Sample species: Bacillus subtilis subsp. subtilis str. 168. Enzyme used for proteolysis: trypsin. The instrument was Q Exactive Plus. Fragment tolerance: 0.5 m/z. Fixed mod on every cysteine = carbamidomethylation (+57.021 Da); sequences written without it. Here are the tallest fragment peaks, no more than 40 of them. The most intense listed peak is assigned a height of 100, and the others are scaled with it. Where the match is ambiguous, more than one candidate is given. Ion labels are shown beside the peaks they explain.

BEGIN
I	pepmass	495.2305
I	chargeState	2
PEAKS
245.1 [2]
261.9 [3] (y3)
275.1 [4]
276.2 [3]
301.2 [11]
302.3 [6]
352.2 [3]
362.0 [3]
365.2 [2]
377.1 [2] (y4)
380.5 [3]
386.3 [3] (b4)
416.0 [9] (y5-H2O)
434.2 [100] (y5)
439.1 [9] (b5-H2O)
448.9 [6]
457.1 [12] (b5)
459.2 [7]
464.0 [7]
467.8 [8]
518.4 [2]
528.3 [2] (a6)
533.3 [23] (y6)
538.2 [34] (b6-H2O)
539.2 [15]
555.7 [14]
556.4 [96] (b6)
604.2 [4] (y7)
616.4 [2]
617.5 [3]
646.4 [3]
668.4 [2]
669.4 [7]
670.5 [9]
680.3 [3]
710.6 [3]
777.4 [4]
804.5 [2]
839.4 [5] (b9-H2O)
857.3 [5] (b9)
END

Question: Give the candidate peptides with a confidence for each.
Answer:
1. GLNTAVGDEGG	99%

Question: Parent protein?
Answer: Enolase (eno, P37869), residues 197 to 207.

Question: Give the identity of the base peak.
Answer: m/z 434.2 corresponds to y5, i.e. the last 5 residues (GDEGG), charge 1+.

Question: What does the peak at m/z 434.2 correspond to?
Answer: The signal at m/z 434.2 corresponds to y5, namely the last 5 residues (GDEGG), charge 1+.